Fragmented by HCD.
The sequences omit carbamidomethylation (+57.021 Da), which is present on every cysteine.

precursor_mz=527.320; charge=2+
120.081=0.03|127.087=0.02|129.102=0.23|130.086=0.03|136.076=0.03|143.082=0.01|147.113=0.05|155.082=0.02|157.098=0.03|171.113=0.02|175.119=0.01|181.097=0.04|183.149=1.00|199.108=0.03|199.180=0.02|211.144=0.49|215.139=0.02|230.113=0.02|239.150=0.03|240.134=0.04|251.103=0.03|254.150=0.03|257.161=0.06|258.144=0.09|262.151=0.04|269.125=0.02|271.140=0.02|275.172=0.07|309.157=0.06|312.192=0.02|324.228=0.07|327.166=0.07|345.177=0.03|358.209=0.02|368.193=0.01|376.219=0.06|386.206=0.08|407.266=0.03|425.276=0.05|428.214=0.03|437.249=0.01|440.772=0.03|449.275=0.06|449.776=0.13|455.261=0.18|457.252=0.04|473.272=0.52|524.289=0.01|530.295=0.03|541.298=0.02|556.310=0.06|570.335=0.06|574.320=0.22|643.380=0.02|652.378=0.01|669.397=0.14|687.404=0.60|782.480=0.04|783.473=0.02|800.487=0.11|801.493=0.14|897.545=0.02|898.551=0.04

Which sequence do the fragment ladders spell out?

Neutral mass 1052.625 Da (precursor m/z 527.320, 2+).

The y series is read from the C-terminus and starts from water plus a proton (19.018):
y1 147.113: +128.095 = K
y2 275.172: +128.059 = Q
y3 376.219: +101.047 = T
y4 473.272: +97.053 = P
y5 574.320: +101.048 = T
y6 687.404: +113.084 = L/I
y7 800.487: +113.083 = L/I
y8 897.545: +97.058 = P
Spacing between the final y ion and MH+: 156.09 = maybe R, or G + V; order not shown

The b series is read from the N-terminus and starts from a proton (1.007):
b ion 157.098: +156.091 = maybe R, or G + V; order not shown
b ion 254.150: +97.052 = P

Sequence with mass gaps: <gap 156.091>PLLTPTQK. Each L may be isoleucine.

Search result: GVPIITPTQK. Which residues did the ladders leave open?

Gap 156.091 -> GV (156.090)
The whole peptide comes to 1052.623 Da, against 1052.625 measured.

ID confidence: 0.99
Fragment ions:
147.113 → y1
275.172 → y2
376.219 → y3
473.272 → y4
574.320 → y5
687.404 → y6
800.487 → y7
897.545 → y8
449.275 → y8^2
157.098 → b2
254.150 → b3
130.086 → y1-17
257.161 → y2-18
258.144 → y2-17
358.209 → y3-18
455.261 → y4-18
556.310 → y5-18
669.397 → y6-18
782.480 → y7-18
129.102 → a2
171.113 → int TP-28
181.097 → int TP-18
183.149 → int PI-28
199.108 → int TP
211.144 → int PI
215.139 → int IT
230.113 → int TQ
309.157 → int PTQ-18
312.192 → int ITP
324.228 → int PII
327.166 → int PTQ
425.276 → int PIIT
428.214 → int TPTQ